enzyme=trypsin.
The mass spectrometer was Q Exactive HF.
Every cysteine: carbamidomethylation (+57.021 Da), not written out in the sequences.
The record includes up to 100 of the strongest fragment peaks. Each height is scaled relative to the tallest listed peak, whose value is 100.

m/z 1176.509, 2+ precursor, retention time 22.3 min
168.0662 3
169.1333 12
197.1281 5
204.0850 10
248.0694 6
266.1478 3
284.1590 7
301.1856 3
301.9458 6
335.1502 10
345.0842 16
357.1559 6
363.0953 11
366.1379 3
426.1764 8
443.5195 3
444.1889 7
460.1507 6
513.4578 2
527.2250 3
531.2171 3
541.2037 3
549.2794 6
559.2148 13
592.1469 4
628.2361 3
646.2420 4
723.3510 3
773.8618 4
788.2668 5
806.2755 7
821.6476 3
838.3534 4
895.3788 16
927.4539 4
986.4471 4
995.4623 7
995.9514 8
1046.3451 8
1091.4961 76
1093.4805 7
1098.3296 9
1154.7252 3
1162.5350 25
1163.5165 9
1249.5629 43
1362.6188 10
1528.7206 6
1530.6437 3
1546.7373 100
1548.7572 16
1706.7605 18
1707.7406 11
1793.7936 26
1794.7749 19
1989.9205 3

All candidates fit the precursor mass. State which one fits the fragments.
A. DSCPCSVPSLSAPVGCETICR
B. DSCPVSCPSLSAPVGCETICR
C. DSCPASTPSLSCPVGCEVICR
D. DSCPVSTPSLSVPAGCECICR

B; DSCPVSCPSLSAPVGCETICR. Matched b and y fragment ions: 14 for A, 18 for B, 6 for C and 9 for D.

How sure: high
Annotated peaks:
- int(PV-CO), 169.1333
- int(PV), 197.1281
- int(SC), 248.0694
- int(PVS-H2O), 266.1478
- int(PVS), 284.1590
- y2, 335.1502
- b3-H2O, 345.0842
- int(CPV), 357.1559
- b3, 363.0953
- int(SCPV), 444.1889
- b4, 460.1507
- b5-H2O, 541.2037
- y4, 549.2794
- b5, 559.2148
- b6-H2O, 628.2361
- b6, 646.2420
- y14++, 773.8618
- b7-H2O, 788.2668
- b7, 806.2755
- y6, 838.3534
- y7, 895.3788
- y18-H2O++, 986.4471
- y18++, 995.4623
- y9, 1091.4961
- y10, 1162.5350
- y11, 1249.5629
- y14-H2O, 1528.7206
- y14, 1546.7373
- y15, 1706.7605
- y16, 1793.7936
- y18, 1989.9205